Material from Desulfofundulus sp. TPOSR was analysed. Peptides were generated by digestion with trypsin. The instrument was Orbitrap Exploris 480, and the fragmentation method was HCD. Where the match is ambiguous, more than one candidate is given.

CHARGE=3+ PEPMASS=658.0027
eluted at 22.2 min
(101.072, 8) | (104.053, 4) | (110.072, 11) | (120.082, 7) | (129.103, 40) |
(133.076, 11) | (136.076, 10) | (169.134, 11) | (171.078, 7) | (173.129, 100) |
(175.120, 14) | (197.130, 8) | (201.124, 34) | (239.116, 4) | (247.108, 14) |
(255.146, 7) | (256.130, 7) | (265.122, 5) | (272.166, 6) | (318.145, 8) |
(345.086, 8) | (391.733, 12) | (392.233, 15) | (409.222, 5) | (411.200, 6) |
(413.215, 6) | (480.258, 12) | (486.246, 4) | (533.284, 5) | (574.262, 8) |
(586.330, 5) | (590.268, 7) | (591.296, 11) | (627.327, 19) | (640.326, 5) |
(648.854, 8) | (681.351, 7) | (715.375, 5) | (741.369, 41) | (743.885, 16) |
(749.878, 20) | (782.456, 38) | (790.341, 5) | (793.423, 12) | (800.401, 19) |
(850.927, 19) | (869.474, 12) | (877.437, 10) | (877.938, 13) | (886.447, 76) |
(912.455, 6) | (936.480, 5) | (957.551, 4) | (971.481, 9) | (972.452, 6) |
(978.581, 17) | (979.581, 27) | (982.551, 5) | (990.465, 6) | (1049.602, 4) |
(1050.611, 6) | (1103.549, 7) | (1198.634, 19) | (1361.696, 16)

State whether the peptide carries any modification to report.
The answer is no.

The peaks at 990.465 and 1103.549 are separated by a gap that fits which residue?
Observed difference: 113.084. Matching residue: leucine or isoleucine (L/I). Residue mass: 113.084.

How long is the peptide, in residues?
17 amino acid residues.

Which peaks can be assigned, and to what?
175.120,y1
409.222,y3
480.258,y4
627.327,y5
741.369,y6
869.474,y7
982.551,y8
1198.634,y10
1361.696,y11
681.351,y11^2
749.878,y12^2
800.401,y13^2
850.927,y14^2
886.447,y15^2
201.124,b2
990.465,b9
1103.549,b10
591.296,y10-17^2
877.437,y15-18^2
877.938,y15-17^2
972.452,b9-18
173.129,a2
239.116,internal TH
411.200,internal ATTH
110.072,immonium H
120.082,immonium F
136.076,immonium Y

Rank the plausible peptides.
TVATTHYSELKNFAYAR
Assignment confidence: 99%